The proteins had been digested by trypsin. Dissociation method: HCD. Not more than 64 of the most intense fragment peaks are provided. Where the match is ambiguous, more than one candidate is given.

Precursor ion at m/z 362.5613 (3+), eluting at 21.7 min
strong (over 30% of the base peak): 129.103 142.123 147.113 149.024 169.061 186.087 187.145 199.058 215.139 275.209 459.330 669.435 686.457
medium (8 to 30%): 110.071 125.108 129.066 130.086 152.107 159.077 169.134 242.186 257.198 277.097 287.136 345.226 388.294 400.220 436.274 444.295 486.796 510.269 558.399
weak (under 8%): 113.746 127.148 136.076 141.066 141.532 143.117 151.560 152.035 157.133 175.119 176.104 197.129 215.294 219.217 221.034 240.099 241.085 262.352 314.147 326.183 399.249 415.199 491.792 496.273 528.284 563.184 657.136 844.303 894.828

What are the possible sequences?
1) LTGQQVAIKK [0.99]

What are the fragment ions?
459.33: y4 | 129.10: y1-H2O | 187.15: a2 | 686.46: y6 | 275.21: y2 | 147.11: y1 | 186.09: int. GQ | 215.14: b2 | 669.44: y6-NH3 | 388.29: y3 | 558.40: y5 | 486.80: y9^2 | 436.27: y8^2 | 130.09: y1-NH3 | 510.27: b5-H2O | 242.19: int. IK | 287.14: int. TGQ | 400.22: b4 | 257.20: y2-H2O | 159.08: int. TG | 528.28: b5 | 197.13: b2-H2O | 314.15: int. GQQ | 399.25: y7-NH3^2 | 141.07: int. TG-H2O

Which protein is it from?
Mitogen-activated protein kinase 7 (MAPK7, Q13164), residues 76 to 85.

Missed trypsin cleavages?
1 in total, after K9.

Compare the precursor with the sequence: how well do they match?
The m/z calculates to 362.5608, so the error is +1.5 ppm.

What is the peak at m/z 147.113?
That's y1 at m/z 147.113, in other words the last residue (K), charge 1+.